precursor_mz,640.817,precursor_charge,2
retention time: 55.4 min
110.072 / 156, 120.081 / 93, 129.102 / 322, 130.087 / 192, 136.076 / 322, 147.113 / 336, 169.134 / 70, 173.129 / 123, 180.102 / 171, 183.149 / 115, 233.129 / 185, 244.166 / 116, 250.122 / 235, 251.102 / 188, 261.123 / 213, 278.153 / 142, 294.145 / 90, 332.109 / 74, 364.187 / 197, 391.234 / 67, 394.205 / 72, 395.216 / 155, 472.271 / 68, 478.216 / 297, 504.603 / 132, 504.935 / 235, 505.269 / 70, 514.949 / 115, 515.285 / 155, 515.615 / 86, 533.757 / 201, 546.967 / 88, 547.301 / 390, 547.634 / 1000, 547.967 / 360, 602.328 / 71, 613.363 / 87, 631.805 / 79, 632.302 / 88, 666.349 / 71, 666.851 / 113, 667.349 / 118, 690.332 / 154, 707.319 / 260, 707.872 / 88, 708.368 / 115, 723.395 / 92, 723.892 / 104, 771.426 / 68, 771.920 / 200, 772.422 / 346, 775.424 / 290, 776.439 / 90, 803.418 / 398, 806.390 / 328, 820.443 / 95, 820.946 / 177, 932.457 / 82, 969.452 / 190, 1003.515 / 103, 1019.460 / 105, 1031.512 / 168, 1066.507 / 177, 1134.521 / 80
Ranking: {"SARNFNLPMCK": 0.90}
Molecular formula: C54H89N17O15S2
Organism: Mus musculus
Precursor neutral mass: 1279.619 Da
Marked peaks: b7 (803.418), y1 (147.113), y1-H2O (129.102), y4 (478.216), a7 (775.424), y2 (250.122), y1-NH3 (130.087), b9 (1031.512), b6 (690.332), a9 (1003.515), Imm-F (120.081), parent-NH3^2 (632.302), b10 (1134.521)

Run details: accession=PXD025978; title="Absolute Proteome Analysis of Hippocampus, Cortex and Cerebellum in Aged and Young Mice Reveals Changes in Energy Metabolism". The sample under study is from Mus musculus. Sample details: strain: C57BL/10J; extract: SDS lysate, MED FASP LysC and trypsin digest. Protease used: trypsin. Precursors were fragmented using HCD; instrument: Q Exactive HF.